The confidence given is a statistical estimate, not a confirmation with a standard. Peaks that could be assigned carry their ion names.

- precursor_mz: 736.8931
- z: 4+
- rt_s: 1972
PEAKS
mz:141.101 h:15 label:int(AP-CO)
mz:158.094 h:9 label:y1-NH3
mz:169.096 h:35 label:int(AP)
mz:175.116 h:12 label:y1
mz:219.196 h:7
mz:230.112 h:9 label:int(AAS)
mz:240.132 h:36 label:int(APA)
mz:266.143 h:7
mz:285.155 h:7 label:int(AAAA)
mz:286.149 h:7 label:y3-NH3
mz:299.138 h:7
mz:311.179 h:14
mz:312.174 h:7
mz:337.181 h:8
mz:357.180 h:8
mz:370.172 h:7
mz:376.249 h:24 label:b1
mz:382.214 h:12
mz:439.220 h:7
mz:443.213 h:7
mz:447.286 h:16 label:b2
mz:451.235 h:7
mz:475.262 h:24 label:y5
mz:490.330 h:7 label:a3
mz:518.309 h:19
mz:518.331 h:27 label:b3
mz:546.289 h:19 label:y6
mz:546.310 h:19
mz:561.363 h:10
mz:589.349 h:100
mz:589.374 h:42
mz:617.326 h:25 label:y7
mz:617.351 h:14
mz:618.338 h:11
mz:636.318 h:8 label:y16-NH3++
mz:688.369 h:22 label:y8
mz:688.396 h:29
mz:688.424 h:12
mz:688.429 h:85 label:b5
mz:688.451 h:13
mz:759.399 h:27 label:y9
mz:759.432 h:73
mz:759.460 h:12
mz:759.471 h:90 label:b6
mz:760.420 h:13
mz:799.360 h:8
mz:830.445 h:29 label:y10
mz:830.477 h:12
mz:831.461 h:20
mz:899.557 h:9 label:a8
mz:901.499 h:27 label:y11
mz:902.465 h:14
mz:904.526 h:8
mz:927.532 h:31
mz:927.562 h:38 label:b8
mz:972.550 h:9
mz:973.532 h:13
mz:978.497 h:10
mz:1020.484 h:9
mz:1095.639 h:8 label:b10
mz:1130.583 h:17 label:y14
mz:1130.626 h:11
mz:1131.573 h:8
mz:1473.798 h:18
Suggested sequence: (itraq8)-AAAAVAPAPAAAASSSSSASAAAAAAAATAGAR (99%)
Elemental formula: C115[13C]7H206N39[15N]O44 | Monoisotopic mass: 2943.5317 Da | Error: +3.9 ppm | Explained intensity: 50% | Bond coverage: 16 of 32 | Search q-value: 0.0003 | Protein: guanylate cyclase (GUCY1A2, A0ABI7XTN8) | Protein's organism: Felis catus | Neutral mass: 2943.543 Da | Order taken from the database: A4-V5, P7-A8, P9-A10, A11-A19, S20-A22, T29-A32

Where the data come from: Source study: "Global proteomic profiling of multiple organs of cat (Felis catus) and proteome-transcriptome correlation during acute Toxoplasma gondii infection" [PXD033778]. The sample under study is from Felis catus. Recorded for this sample: time: 7 days post-infection. Proteins were digested with trypsin. Measured on TripleTOF 5600.